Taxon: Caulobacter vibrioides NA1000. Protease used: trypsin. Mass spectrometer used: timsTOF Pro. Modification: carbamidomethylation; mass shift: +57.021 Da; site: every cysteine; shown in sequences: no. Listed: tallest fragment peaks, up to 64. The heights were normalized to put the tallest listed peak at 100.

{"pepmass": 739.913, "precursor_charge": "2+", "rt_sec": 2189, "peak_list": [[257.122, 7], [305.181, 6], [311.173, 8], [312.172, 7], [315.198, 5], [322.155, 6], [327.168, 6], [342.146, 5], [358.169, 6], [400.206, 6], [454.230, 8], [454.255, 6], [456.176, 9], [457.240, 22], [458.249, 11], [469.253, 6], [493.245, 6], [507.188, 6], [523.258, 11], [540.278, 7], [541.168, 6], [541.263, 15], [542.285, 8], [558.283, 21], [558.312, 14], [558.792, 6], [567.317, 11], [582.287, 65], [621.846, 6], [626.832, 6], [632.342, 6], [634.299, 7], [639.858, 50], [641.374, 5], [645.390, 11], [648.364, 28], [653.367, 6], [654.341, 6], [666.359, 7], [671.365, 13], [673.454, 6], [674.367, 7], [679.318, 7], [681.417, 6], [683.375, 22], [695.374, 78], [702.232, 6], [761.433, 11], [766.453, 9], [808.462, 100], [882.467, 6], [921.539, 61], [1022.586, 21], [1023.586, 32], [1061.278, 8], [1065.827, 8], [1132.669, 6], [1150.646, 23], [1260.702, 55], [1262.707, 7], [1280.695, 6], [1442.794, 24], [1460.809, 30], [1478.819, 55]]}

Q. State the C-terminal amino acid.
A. K, that is, lysine.

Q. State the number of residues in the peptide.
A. The peptide is 13 residues long.

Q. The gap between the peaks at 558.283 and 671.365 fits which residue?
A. The peaks are 113.082 apart, matching leucine or isoleucine (L/I) with residue mass 113.084.

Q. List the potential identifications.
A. LSQQTLLINYASK (almost certain)

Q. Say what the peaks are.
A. 305.181 (y3), 582.287 (y5), 695.374 (y6), 808.462 (y7), 921.539 (y8), 1022.586 (y9), 1150.646 (y10), 639.858 (y11++), 683.375 (y12++), 457.240 (b4), 558.283 (b5), 671.365 (b6), 567.317 (y10-NH3++), 1260.702 (y11-H2O), 674.367 (y12-H2O++), 311.173 (b3-H2O), 540.278 (b5-H2O), 541.263 (b5-NH3), 653.367 (b6-H2O), 654.341 (b6-NH3), 766.453 (b7-H2O), 1478.819 (parent), 257.122 (internal QQ), 358.169 (internal QQT)

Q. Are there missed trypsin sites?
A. The peptide contains none.